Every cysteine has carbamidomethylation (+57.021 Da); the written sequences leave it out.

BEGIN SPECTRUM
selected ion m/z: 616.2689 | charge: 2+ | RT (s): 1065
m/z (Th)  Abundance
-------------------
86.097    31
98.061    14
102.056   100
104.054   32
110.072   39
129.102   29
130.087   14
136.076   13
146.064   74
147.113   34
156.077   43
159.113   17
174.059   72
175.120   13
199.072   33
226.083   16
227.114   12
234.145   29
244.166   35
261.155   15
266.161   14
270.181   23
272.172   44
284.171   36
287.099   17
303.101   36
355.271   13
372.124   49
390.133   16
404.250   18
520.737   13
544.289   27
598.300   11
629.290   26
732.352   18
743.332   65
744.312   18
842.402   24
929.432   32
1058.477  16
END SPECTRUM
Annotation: imm. E (102.056), imm. M (104.054), imm. H (110.072), y1-H2O (129.102), y1-NH3 (130.087), a1 (146.064), y1 (147.113), b1 (174.059), y2-H2O (266.161), y2 (284.171), b2 (303.101), b3-H2O (372.124), b3 (390.133), y9-H2O^2 (520.737), y5 (629.290), y6 (743.332), y7 (842.402), y8 (929.432), y9 (1058.477)
Ranked matches:
#1 [+42.0106]-MESVNSEEHK 99%
Molecular formula: C49H78N14O21S | Share of listed intensity explained: 61% | Observed mass: 1230.523 Da

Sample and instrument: The sample was digested using trypsin. Fragmentation by HCD.